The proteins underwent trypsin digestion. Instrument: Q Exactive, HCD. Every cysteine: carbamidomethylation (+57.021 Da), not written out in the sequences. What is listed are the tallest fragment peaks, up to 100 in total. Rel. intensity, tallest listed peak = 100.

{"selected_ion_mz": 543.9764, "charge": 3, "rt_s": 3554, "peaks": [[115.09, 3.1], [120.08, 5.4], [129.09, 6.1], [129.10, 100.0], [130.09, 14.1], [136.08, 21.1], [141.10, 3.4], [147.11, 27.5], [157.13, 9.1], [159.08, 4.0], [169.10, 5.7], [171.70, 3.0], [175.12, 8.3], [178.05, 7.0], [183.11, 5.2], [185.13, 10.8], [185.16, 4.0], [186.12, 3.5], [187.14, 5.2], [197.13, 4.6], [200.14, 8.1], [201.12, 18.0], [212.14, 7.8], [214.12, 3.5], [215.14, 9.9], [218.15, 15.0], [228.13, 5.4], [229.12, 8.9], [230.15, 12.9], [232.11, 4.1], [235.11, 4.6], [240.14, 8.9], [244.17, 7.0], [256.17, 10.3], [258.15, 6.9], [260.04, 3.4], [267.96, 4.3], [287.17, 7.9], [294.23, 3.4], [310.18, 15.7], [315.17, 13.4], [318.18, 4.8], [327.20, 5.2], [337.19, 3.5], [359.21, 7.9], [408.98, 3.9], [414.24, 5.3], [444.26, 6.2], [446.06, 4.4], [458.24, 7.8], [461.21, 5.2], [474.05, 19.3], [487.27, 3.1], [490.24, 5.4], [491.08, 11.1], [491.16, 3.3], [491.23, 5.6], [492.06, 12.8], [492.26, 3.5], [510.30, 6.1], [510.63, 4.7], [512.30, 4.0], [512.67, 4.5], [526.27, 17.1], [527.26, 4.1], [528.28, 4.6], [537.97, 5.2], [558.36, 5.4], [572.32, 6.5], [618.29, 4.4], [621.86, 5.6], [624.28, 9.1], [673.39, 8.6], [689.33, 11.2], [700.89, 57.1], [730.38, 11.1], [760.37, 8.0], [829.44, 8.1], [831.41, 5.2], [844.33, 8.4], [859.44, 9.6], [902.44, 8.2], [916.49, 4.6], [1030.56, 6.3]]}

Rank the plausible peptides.
1) TKGTVINDKDQVLAK: 0.99

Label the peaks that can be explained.
* 147.11 = y1
* 218.15 = y2
* 558.36 = y5
* 673.39 = y6
* 1030.56 = y9
* 572.32 = y10(2+)
* 621.86 = y11(2+)
* 700.89 = y13(2+)
* 510.30 = y14(3+)
* 230.15 = b2
* 287.17 = b3
* 829.44 = b8
* 129.10 = y1-18
* 130.09 = y1-17
* 200.14 = y2-18
* 201.12 = y2-17
* 212.14 = b2-18
* 537.97 = precursor-18(3+)
* 240.14 = int(GTV-18)
* 258.15 = int(GTV)
* 327.20 = int(VIN)